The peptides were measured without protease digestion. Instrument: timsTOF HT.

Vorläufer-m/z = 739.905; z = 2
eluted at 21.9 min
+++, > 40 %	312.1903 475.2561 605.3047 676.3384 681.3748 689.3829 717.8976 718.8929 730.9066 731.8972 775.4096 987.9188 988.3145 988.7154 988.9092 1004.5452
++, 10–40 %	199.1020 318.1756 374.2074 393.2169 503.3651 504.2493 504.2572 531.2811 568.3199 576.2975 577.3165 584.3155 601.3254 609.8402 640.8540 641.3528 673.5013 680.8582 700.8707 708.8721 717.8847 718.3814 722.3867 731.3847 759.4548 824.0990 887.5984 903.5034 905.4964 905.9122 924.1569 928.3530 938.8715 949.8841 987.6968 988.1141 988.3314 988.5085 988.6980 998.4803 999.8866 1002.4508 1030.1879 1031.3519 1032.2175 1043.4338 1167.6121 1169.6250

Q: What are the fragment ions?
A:
ion	m/z
b3	312.1903
y3	318.1756
int(PLY)	374.2074
b4	475.2561
y4	504.2572
b5	576.2975
y10^2	584.3155
b11-NH3^2	601.3254
y5	605.3047
b11^2	609.8402
y11^2	640.8540
y6	676.3384
y12-NH3^2	680.8582
y12^2	689.3829
parent-H2O^2	730.9066
parent-NH3^2	731.3847
y7	775.4096
y8	903.5034
y9	1004.5452
y10	1167.6121

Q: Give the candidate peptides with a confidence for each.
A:
1. TPLYTKVATWGNK (confidence 99%)

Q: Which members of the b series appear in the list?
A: b3, b4, b5 and b11.